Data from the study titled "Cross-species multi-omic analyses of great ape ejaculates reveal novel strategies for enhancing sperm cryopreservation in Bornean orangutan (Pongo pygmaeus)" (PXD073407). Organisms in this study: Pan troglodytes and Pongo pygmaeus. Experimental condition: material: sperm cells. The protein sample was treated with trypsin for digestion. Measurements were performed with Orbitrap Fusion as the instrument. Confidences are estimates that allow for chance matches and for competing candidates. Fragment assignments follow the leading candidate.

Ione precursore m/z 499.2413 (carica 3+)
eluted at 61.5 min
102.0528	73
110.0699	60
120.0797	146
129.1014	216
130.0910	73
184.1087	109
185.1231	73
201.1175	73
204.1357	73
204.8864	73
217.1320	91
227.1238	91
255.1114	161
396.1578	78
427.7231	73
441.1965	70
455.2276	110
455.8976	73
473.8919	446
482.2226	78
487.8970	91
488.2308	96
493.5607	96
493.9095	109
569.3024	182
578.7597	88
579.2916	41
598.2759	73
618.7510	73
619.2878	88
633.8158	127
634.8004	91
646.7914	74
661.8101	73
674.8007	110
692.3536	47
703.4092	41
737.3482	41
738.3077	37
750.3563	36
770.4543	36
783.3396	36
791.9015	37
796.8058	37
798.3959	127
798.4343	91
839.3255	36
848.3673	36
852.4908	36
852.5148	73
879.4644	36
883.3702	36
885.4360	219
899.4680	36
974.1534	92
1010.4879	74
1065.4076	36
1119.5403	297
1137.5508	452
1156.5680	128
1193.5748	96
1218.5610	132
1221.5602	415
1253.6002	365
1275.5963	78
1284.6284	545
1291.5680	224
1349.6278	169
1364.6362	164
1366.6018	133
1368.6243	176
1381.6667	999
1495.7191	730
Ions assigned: no assignments
Suggested sequence: unassigned